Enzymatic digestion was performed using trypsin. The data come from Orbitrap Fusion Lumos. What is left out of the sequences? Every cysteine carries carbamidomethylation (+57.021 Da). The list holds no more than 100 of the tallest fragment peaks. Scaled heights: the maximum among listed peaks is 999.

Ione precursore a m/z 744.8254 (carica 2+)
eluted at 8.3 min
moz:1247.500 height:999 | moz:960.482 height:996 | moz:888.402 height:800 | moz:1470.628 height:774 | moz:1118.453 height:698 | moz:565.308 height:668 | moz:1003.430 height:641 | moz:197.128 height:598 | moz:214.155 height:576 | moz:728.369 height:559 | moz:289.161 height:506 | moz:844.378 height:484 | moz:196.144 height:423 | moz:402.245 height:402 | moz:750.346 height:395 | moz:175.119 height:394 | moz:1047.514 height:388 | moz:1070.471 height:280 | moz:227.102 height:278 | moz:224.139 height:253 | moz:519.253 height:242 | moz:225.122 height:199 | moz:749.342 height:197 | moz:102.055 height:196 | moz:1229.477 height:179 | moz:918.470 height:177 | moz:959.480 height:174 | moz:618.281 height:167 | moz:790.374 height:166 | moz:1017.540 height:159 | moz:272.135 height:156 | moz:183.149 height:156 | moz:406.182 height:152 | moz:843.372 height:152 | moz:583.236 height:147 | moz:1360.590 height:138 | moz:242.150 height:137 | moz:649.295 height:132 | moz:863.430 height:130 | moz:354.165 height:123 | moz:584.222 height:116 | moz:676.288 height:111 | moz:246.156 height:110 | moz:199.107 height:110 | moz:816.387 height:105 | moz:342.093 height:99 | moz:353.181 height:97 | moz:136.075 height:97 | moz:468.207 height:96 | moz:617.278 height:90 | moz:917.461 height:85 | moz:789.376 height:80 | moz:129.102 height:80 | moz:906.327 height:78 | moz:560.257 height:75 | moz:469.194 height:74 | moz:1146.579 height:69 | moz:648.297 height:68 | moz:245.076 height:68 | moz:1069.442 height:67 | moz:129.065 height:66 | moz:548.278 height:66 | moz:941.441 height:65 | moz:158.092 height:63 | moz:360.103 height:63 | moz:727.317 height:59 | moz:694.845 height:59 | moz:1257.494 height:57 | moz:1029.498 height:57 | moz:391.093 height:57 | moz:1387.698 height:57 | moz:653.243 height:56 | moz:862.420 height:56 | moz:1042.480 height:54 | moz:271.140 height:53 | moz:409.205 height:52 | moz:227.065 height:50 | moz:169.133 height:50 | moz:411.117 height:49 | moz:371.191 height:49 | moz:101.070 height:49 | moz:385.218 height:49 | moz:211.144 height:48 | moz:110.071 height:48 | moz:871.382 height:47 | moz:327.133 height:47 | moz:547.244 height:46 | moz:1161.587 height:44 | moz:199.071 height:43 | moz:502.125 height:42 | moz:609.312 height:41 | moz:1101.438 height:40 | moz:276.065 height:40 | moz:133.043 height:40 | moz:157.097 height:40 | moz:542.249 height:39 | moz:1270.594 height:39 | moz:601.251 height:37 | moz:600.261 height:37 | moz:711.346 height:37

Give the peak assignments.
175.119 is y1 +R, 289.161 is y2 +N, 402.245 is y3 +I, 565.308 is y4 +Y, 728.369 is y5 +Y, 888.402 is y6 +C, 1003.430 is y7 +D, 1118.453 is y8 +D, 1247.500 is y9 +E, 1360.590 is y10 +L, 242.150 is b2 +QL, 371.191 is b3 +E, 601.251 is b5 +DD, 158.092 is y1-NH3, 272.135 is y2-NH3, 385.218 is y3-NH3, 548.278 is y4-NH3, 711.346 is y5-NH3, 871.382 is y6-NH3, 1101.438 is y8-NH3, 1229.477 is y9-H2O, 224.139 is b2-H2O, 225.122 is b2-NH3, 353.181 is b3-H2O, 354.165 is b3-NH3, 468.207 is b4-H2O, 469.194 is b4-NH3, 583.236 is b5-H2O, 584.222 is b5-NH3, 906.327 is b7-H2O, 101.070 is a1, 214.155 is a2, 227.065 is int(ED-H2O), 245.076 is int(ED), 276.065 is int(DC), 327.133 is int(YY), 342.093 is int(EDD-H2O), 360.103 is int(EDD), 391.093 is int(DDC), 102.055 is Imm-E, 133.043 is Imm-C(cam), 136.075 is Imm-Y

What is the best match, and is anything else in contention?
QLEDDCYYINR
How sure: 0.99

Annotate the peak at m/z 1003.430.
Peak m/z 1003.430 -> y7: the last 7 residues (DCYYINR), charge 1+.

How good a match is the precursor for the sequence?
The calculated m/z comes out at 744.8248, for an error of +0.8 ppm.

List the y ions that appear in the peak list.
y1, y2, y3, y4, y5, y6, y7, y8, y9 and y10.